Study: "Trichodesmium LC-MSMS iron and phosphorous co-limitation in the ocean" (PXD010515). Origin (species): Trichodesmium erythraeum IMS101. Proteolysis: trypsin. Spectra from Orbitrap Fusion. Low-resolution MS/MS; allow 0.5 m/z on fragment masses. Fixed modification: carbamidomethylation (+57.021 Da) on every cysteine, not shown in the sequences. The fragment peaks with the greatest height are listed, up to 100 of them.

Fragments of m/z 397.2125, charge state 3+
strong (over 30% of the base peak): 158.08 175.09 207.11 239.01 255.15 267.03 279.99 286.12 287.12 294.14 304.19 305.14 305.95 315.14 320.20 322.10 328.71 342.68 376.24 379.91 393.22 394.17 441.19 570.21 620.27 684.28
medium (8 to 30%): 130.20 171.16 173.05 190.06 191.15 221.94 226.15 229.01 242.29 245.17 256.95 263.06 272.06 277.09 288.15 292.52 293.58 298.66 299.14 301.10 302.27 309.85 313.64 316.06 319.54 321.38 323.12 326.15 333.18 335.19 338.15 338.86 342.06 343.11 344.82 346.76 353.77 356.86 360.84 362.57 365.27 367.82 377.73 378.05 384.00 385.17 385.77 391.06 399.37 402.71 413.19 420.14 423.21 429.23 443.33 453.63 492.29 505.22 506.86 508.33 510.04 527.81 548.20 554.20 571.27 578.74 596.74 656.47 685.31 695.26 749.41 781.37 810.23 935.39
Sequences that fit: {"FRHENIAFR": "very high, 99%"}
PTMs: none
Elemental formula: C54H80N18O13
Matched intensity: 33%
Bonds covered: 7 of 8
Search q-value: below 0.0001
Protein: Twin-arginine translocation pathway signal (Tery_3845, Q10XY7)
Position in protein: 355-363
Protein's organism: Trichodesmium erythraeum
Order not fixed by the main ion series: F1-R2
Labelled peaks: 175.09 y_1+, 286.12 b_4++ or b_2-H2O+, 287.12 b_2-NH3+, 304.19 b_2+, 322.10 y_2+, 342.68 b_5++, 393.22 y_3+, 399.37 b_6++, 413.19 a_3+, 423.21 b_3-H2O+, 441.19 b_3+, 508.33 b_8++, 570.21 b_4+, 571.27 b_4+ iso1, 620.27 y_5+, 684.28 b_5+, 685.31 b_5+ iso1, 749.41 y_6+